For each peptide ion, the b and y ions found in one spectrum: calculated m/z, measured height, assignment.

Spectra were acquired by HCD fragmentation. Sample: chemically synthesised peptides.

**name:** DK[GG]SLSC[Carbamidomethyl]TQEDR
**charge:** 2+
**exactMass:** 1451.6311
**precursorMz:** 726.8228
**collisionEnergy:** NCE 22
	175.119=8.0 y1
	290.146=12.0 y2
	358.172=52.0 b2
	419.188=10.0 y3
	445.204=26.0 b3
	547.247=10.0 y4
	558.288=32.0 b4
	645.320=16.0 b5
	648.295=17.0 y5
	669.309=38.0 y10^2
	805.351=8.0 b6
	808.325=31.0 y6
	895.357=77.0 y7
	906.399=6.0 b7
	1008.441=36.0 y8
	1034.457=7.0 b8
	1095.474=100.0 y9
	1163.500=7.0 b9
	1278.527=7.0 b10

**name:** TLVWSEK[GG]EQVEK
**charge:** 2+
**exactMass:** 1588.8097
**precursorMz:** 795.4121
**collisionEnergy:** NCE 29
	147.113=8.0 y1
	215.139=100.0 b2
	276.155=11.0 y2
	314.207=32.0 b3
	375.224=7.0 y3
	500.287=9.0 b4
	503.282=11.0 y4
	545.772=5.0 y8^2
	587.319=3.0 b5
	632.325=14.0 y5
	638.812=28.0 y9^2
	688.346=18.0 y10^2
	744.888=2.0 y11^2
	874.463=17.0 y6
	958.499=2.0 b7
	1003.505=18.0 y7
	1090.537=74.0 y8
	1276.617=55.0 y9
	1314.669=2.0 b10
	1375.685=20.0 y10

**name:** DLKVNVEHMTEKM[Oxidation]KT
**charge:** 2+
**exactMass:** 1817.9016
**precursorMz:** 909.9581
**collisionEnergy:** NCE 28
	248.160=27.0 y2
	357.213=19.0 b3
	395.196=26.0 y3
	456.282=51.0 b4
	523.291=20.0 y4
	570.325=21.0 b5
	648.816=4.0 b11^2
	652.333=7.0 y5
	669.393=19.0 b6
	712.864=14.0 b12^2
	731.855=12.0 y12^2
	753.381=14.0 y6
	786.381=17.0 b13^2
	795.903=33.0 y13^2
	798.436=12.0 b7
	850.429=100.0 b14^2
	852.445=47.0 y14^2
	884.422=12.0 y7
	935.495=15.0 b8
	1021.481=22.0 y8
	1066.535=17.0 b9
	1150.523=19.0 y9
	1296.625=13.0 b11
	1363.634=16.0 y11
	1424.720=12.0 b12
	1462.703=6.0 y12

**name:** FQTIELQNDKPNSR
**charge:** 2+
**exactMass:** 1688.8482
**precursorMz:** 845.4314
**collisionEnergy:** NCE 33
	175.119=10.0 y1
	262.151=6.0 y2
	276.134=80.0 b2
	376.194=5.0 y3
	377.182=47.0 b3
	473.247=100.0 y4
	479.739=3.0 y8^2
	490.266=5.0 b4
	536.281=9.0 y9^2
	600.802=12.0 y10^2
	601.342=88.0 y5
	619.309=10.0 b5
	657.344=15.0 y11^2
	657.838=6.0 b11^2
	707.868=39.0 y12^2
	716.369=16.0 y6
	732.393=4.0 b6
	771.897=7.0 y13^2
	830.411=42.0 y7
	860.451=2.0 b7
	958.470=50.0 y8
	1071.554=54.0 y9
	1089.521=3.0 b9
	1200.597=73.0 y10
	1217.616=1.0 b10
	1313.681=26.0 y11
	1314.669=11.0 b11
	1414.729=53.0 y12

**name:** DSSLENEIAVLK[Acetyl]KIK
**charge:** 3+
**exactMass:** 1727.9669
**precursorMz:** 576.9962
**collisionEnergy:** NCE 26
	147.113=2.0 y1
	203.066=15.0 b2
	260.197=1.0 y2
	290.098=3.0 b3
	385.779=1.0 y6^2
	388.292=2.0 y3
	421.297=1.0 y7^2
	477.839=2.0 y8^2
	542.360=2.0 y9^2
	558.397=3.0 y4
	599.382=20.0 y10^2
	663.903=65.0 y11^2
	671.481=5.0 y5
	720.445=48.0 y12^2
	763.961=100.0 y13^2
	770.550=5.0 y6
	807.477=4.0 y14^2
	841.587=13.0 y7
	954.671=4.0 y8
	1083.714=1.0 y9
	1197.757=1.0 y10

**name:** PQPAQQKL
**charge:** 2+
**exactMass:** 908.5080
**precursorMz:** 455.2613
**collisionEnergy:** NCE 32
	132.102=3.0 y1
	226.119=86.0 b2
	260.197=14.0 y2
	342.706=6.0 y6^2
	388.255=9.0 y3
	394.208=8.0 b4
	516.314=5.0 y4
	522.267=7.0 b5
	587.351=10.0 y5
	684.404=100.0 y6